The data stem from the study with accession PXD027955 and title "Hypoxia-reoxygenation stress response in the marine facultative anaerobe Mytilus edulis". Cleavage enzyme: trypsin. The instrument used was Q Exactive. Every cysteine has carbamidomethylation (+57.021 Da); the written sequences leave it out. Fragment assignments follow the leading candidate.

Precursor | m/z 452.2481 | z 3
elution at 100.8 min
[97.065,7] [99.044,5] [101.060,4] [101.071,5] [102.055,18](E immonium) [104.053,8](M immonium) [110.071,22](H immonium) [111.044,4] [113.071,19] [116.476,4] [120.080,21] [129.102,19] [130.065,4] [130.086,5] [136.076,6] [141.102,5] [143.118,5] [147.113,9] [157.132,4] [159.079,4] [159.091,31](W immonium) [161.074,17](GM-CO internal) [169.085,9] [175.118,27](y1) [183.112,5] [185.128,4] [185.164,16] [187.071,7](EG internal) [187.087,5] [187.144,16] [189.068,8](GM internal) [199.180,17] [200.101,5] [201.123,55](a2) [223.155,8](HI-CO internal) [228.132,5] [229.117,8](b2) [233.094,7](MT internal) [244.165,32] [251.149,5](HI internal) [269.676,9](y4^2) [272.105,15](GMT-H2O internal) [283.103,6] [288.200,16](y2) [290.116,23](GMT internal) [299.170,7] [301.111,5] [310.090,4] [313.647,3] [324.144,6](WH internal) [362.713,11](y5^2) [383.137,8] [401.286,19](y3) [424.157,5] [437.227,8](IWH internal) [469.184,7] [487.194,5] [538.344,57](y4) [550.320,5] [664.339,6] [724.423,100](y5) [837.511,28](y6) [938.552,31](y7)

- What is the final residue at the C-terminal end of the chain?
  R (arginine).

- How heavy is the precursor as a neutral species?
  It is 1353.722 Da, since (m/z − 1.00728) × 3 gives that value.

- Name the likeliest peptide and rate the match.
  VEGMTIWHILR
Chance of being right: 99%

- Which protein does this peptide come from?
  NRT (MEDL_68682, A0A8S3VPR2), residues 488 to 498.

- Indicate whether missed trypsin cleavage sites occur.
  Missed cleavages: none.